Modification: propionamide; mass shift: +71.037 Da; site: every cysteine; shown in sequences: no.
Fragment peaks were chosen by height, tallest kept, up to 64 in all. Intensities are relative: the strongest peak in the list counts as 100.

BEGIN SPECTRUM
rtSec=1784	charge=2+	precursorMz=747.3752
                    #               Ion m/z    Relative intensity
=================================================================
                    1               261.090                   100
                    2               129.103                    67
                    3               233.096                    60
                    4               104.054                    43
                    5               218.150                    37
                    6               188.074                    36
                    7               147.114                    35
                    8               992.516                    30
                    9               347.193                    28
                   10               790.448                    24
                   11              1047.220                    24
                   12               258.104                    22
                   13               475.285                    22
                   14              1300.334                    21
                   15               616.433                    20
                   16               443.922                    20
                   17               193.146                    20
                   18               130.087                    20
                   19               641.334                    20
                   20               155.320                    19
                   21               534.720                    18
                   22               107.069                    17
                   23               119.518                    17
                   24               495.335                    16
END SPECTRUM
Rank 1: MELQEM[Oxidation]QLKEAK
ID confidence: 50%
Other candidates: MEIQEM[Oxidation]QLKEAK (prob. 50%)
Interpreted peaks (best match): b2 (261.090), y1-H2O (129.103), a2 (233.096), imm. M (104.054), y2 (218.150), y1 (147.114), y8 (992.516), y3 (347.193), y4 (475.285), y1-NH3 (130.087)

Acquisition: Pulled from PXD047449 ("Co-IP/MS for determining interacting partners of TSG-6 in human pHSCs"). Sample origin: Homo sapiens. The sample: material: primary hepatic stellate cells; treatment: recombinant His-tagged TSG-6; time: 2 h; extract: anti-His tag co-immunoprecipitation. enzyme=trypsin. Acquisition: HCD on Orbitrap Fusion.